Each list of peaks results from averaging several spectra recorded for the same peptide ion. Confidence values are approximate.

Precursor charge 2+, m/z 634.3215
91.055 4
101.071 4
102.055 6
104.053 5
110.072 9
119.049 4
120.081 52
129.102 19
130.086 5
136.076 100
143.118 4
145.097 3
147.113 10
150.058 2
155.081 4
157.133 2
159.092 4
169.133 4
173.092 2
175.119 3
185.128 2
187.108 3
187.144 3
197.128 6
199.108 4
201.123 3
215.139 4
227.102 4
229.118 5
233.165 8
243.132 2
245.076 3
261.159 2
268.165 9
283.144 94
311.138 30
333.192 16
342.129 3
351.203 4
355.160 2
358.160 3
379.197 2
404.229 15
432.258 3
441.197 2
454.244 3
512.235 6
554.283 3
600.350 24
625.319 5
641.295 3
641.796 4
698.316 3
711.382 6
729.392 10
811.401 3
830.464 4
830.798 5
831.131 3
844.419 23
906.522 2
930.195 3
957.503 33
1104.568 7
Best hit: YFLDEPVAWK, 99%
PTMs: none
Formula: C63H86N12O16
Calculated monoisotopic mass: 1266.6285 Da
Share of listed intensity explained: 82%
Backbone bonds with an ion: 8 of 9
Taxon: Escherichia coli
Peaks accounted for: 102.06 imm(E); 120.08 imm(F); 129.10 y1-H2O; 130.09 y1-NH3; 136.08 imm(Y); 147.11 y1; 159.09 imm(W); 169.13 int(PV-CO); 197.13 int(PV); 199.11 int(EP-CO); 201.12 int(LD-CO); 227.10 int(EP); 229.12 int(LD); 233.17 int(FL-CO); 245.08 int(DE); 261.16 int(FL); 268.17 int(PVA); 283.14 a2; 311.14 b2; 333.19 y2; 342.13 int(DEP); 358.16 int(LDE); 404.23 y3; 441.20 int(DEPV); 454.24 int(PVAW); 600.35 y5; 625.32 p-H2O++; 711.38 y6-H2O; 729.39 y6; 844.42 y7; 957.50 y8; 1104.57 y9

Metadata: Organism(s): Escherichia coli. The peptide ions were fragmented by HCD.